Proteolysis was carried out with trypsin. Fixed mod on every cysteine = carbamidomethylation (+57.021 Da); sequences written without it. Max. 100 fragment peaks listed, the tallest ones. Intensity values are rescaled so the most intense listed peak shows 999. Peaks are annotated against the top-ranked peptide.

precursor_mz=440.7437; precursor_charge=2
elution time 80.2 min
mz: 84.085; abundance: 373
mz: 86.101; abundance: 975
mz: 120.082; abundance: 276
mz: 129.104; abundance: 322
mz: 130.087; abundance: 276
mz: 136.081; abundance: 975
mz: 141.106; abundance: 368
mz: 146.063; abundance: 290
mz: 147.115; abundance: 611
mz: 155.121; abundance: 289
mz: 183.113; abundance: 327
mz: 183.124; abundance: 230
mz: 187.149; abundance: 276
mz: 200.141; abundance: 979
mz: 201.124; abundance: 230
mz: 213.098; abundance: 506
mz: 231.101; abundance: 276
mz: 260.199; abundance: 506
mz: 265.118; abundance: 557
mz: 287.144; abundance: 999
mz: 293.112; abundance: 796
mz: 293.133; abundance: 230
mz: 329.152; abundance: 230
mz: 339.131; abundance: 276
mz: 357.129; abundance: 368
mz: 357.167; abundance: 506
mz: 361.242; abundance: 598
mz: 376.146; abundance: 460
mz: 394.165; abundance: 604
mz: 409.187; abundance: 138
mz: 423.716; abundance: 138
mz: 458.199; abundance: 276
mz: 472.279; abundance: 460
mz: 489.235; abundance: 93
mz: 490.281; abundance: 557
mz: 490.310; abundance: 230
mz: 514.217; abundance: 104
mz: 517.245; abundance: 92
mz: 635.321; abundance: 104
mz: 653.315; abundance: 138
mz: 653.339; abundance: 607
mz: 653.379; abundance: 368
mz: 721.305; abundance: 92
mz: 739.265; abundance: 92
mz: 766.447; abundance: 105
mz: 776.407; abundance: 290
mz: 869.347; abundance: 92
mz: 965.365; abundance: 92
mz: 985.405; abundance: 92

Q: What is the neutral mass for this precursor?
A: The calculation (m/z − 1.00728) × 2 returns 879.473 Da.

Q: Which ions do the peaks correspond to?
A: 147.12 (y1 +K), 260.20 (y2 +L), 361.24 (y3 +T), 490.28 (y4 +E), 653.34 (y5 +Y), 766.45 (y6 +L), 130.09 (y1-NH3), 472.28 (y4-H2O), 200.14 (a2)

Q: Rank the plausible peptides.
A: NLYETLK
How sure: 99%
Next best: n/a